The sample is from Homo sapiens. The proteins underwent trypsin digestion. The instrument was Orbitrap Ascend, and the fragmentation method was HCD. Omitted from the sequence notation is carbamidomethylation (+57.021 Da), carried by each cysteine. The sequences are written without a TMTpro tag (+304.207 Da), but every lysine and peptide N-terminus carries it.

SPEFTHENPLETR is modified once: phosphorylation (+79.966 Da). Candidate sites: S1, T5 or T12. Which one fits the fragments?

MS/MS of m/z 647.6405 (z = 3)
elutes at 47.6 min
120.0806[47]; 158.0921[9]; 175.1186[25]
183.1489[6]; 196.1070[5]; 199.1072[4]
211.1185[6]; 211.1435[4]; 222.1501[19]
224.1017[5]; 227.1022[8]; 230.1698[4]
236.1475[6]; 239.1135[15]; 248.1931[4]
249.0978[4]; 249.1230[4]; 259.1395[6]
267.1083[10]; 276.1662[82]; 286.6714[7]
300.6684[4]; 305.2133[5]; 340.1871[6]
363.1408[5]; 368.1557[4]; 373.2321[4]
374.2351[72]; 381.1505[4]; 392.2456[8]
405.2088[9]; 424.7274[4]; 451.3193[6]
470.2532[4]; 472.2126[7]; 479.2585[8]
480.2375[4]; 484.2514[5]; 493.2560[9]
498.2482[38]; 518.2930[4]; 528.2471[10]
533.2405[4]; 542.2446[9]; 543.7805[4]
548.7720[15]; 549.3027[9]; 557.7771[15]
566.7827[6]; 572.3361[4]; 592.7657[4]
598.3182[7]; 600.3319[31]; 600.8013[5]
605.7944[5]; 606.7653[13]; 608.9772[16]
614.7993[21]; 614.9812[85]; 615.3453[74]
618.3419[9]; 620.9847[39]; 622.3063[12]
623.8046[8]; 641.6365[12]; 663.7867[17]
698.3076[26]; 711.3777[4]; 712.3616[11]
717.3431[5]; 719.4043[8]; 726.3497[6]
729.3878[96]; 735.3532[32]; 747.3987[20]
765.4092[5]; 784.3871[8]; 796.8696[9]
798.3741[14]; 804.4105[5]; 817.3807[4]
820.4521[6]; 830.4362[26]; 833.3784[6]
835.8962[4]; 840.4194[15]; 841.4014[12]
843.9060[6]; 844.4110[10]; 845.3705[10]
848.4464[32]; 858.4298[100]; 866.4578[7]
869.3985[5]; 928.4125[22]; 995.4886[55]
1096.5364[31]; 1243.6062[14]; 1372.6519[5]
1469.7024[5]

A fit to b3+ at 698.3076, y12++ at 735.3532 and y9+ at 1096.5364 is obtained with S1 and not with T5. S1 fits y2+ at 276.1662, y6+ at 729.3878 and y7+ at 858.4298; the alternative, T12, fails to. Site assignment: S1 (S[+79.9663]PEFTHENPLETR).

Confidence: high, 99%
Peak annotations:
mz,ion
120.08,imm(F)
158.09,y1-NH3+
175.12,y1+
183.15,int PL-CO
199.11,int PE-CO
211.12,int TH-CO
211.14,int PL
227.10,int PE
239.11,int TH
249.10,int HE-H2O
249.12,int FT
259.14,y2-NH3+
267.11,int HE
276.17,y2+
305.21,tag ion
340.19,int PLE
363.14,int HEN-H2O
368.16,int THE
381.15,int HEN
405.21,y3+
472.21,b1+
493.26,b6-H3PO4++
498.25,y8++
518.29,y4+
533.24,b6-H2O++
542.24,b6++
548.77,y9++
557.78,b7-H3PO4++
598.32,y5-NH3+
600.33,b3-H3PO4+
606.77,b7++
614.80,b8-H3PO4++
614.98,parent-H3PO4+++
615.35,y5+
622.31,y10++
641.64,parent-H2O+++
663.79,b8++
698.31,b3+
711.38,y6-H2O+
712.36,y6-NH3+
726.35,y12-H2O++
729.39,y6+
735.35,y12++
747.40,b4-H3PO4+
784.39,b11-H3PO4++
817.38,a4+
833.38,b11++
840.42,y7-H2O+
841.40,y7-NH3+
845.37,b4+
848.45,b5-H3PO4+
858.43,y7+
928.41,b5-H2O+
995.49,y8+
1096.54,y9+
1243.61,y10+
1372.65,y11+
1469.70,y12+